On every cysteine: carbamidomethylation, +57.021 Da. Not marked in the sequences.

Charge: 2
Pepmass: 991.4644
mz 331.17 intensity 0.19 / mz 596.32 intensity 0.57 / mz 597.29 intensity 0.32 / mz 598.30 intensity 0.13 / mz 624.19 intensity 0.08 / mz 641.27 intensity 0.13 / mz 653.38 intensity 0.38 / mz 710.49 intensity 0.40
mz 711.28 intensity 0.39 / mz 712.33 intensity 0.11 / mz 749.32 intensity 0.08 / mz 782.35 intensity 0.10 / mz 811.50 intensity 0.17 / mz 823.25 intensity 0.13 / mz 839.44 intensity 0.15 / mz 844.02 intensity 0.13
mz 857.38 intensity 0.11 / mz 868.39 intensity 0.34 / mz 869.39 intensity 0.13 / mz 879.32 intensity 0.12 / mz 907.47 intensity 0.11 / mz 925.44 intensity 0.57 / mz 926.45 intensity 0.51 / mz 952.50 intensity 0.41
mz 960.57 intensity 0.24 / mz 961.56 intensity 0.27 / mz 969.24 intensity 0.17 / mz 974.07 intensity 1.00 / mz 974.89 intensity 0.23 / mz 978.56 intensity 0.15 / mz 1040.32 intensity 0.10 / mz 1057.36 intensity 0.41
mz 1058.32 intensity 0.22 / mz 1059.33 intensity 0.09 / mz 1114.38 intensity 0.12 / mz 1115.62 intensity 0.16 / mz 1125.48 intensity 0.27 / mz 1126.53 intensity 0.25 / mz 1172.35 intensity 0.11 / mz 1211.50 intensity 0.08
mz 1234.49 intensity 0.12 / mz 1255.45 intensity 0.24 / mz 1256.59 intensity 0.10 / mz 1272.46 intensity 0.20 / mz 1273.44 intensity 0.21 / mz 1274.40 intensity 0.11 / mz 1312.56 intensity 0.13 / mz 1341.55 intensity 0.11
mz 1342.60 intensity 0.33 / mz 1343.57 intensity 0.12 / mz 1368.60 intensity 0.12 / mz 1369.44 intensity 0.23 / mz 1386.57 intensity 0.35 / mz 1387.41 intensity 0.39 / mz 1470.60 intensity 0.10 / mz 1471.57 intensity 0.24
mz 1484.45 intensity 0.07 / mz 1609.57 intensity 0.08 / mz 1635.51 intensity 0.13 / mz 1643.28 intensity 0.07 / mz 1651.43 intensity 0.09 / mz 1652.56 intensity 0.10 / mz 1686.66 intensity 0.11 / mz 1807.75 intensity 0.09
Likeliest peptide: (+26)-QAASQESEEAGGTGGPPAGVR
Reliability: good, 85%
Other possibilities: none
PTMs: an acetaldehyde adduct on the N-terminus
Error: +0.3 ppm
Explained intensity: 50%
Source protein: KN motif and ankyrin repeat domain-containing protein 2 (KANK2, Q63ZY3)
Order taken from the database: Q1-A2, A3-Q5, S7-E8, E9-A10, P16-A18, G19-V20
Fragment annotation: 331.17 [y3], 596.32 [y6], 653.38 [y7], 710.49 [y8], 811.50 [y9], 868.39 [y10], 925.44 [y11], 1125.48 [y13], 1341.55 [y15], 1470.60 [y16], 879.32 [y19++], 641.27 [b6], 857.38 [b8], 1057.36 [b10], 1114.38 [b11], 1272.46 [b13], 1386.57 [b15], 1807.75 [b20], 907.47 [y11-H2O], 978.56 [y12-H2O], 624.19 [b6-NH3], 839.44 [b8-H2O], 969.24 [b9-NH3], 1040.32 [b10-NH3], 1255.45 [b13-NH3], 1312.56 [b14-NH3], 1368.60 [b15-H2O], 1369.44 [b15-NH3], 869.39 [y10 isotope], 1058.32 [b10 isotope], 1256.59 [b13-NH3 isotope], 1273.44 [b13 isotope]

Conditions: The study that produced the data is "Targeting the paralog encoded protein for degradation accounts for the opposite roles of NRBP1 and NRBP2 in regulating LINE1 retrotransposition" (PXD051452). The sample was obtained from Homo sapiens. The sample: strain: MCF-7; material: cells; extract: immunoprecipitate, in-gel trypsin digest. The sample was digested using trypsin. Expect fragment mass errors of up to 0.5 m/z.